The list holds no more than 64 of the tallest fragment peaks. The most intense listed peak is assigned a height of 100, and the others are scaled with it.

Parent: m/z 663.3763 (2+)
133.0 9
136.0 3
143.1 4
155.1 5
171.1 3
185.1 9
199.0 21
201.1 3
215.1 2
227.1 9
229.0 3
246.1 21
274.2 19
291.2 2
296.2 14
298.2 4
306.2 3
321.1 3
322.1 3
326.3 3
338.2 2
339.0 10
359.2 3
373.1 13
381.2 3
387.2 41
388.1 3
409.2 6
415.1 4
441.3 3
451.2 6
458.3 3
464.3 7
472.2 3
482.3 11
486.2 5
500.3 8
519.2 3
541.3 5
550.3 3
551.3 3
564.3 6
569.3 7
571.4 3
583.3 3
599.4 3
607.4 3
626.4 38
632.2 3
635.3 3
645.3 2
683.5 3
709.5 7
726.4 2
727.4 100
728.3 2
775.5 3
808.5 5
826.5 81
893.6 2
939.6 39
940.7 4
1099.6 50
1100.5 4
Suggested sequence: LIC(+57.02)LVTGSPSIR(+10.01)
Estimated confidence: very high
Chemical formula: C51[13C]6H102N12[15N]4O17S
Monoisotopic mass: 1324.7412 Da
Bond coverage: 8 of 11
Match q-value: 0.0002
Source protein: Aspartate--tRNA ligase, mitochondrial (DARS2, Q6PI48)
Residues: 588-599
Species: Homo sapiens
Measured neutral mass: 1324.738 Da
Residues whose order the peaks leave open: S8-S10
Assignments:
185.1 → y1
227.1 → b2
298.2 → y2
359.2 → a3
387.2 → b3
388.1 → b3 M+1
464.3 → y4-H2O
482.3 → y4 or b4-H2O
500.3 → b4
550.3 → y10(2+)
569.3 → y5
571.4 → a5
599.4 → b5
626.4 → y6
709.5 → y7-H2O
727.4 → y7
728.3 → y7 M+1
808.5 → y8-H2O
826.5 → y8
939.6 → y9
940.7 → y9 M+1
1099.6 → y10
1100.5 → y10 M+1

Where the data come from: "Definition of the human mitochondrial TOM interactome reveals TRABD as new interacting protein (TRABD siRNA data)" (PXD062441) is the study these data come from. Sample organism: Homo sapiens. The sample: strain: HEK293 Flp-In T-REx; material: whole cell lysate; medium: SILAC DMEM high glucose with 10% dialyzed FBS; time: 72 h after siRNA transfection; silac mix: TRABD siRNA versus non-targeting siRNA. The proteins were cleaved with trypsin. The peptide ions were fragmented by HCD; the mass spectrometer was Orbitrap Ascend. Fragment tolerance: 0.5 m/z.